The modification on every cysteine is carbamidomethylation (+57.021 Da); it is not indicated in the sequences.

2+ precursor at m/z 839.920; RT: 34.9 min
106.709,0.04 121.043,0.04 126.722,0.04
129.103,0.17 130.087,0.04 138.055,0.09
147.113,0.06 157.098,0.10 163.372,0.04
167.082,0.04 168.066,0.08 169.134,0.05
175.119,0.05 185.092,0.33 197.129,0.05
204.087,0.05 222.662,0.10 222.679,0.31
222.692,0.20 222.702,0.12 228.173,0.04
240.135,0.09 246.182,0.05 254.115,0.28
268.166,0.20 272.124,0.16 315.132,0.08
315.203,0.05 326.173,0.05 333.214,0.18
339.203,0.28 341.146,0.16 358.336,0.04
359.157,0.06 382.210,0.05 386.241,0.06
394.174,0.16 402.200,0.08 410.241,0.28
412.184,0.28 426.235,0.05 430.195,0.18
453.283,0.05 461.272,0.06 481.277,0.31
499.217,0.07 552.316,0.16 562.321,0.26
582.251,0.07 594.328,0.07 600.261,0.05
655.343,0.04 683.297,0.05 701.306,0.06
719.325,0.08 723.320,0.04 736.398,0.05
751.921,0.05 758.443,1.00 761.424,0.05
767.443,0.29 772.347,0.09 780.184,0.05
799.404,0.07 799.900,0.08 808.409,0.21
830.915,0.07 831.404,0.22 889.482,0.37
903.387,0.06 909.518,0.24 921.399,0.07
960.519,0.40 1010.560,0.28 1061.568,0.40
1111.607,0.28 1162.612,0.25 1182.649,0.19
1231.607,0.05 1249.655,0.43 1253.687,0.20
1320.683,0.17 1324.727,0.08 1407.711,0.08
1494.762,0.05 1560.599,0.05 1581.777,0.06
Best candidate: PSSSASTTAMPVTQSVK, probability 99%
Mods: none; Chemical formula: C69H119N19O27S; Monoisotopic mass: 1677.8244 Da; Share of listed intensity explained: 55%; Protein match: Vascular endothelial zinc finger 1 (VEZF1, Q14119); Organism: Homo sapiens; Residues the ladder does not order: P11-V12
Ion assignments:
y(1)-H2O: 129.103
y(1)-NH3: 130.087
y(1): 147.113
a(2): 157.098
b(2)-H2O: 167.082
PV-CO internal: 169.134
b(2): 185.092
PV internal: 197.129
y(2)-H2O: 228.173
y(2): 246.182
b(3)-H2O: 254.115
b(3): 272.124
y(3)-H2O: 315.203
y(3): 333.214
b(4)-H2O: 341.146
b(4): 359.157
a(5): 402.200
b(5)-H2O: 412.184
PVTQ internal: 426.235
b(5): 430.195
y(4): 461.272
b(6)-H2O: 499.217
y(5): 562.321
b(7)-H2O: 600.261
b(8)-H2O: 701.306
b(8): 719.325
y(7): 758.443
b(9)-H2O: 772.347
precursor-H2O²⁺: 830.915
precursor-NH3²⁺: 831.404
y(8): 889.482
b(10)-H2O: 903.387
b(10): 921.399
y(9): 960.519
y(10): 1061.568
y(11): 1162.612
y(12): 1249.655
y(13): 1320.683
y(14): 1407.711
y(15): 1494.762
y(16): 1581.777

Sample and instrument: Material from Homo sapiens was analysed. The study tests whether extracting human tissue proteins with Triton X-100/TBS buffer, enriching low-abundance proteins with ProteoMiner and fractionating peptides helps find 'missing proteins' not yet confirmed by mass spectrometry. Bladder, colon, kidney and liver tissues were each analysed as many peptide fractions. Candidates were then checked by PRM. Fragmentation was done with HCD.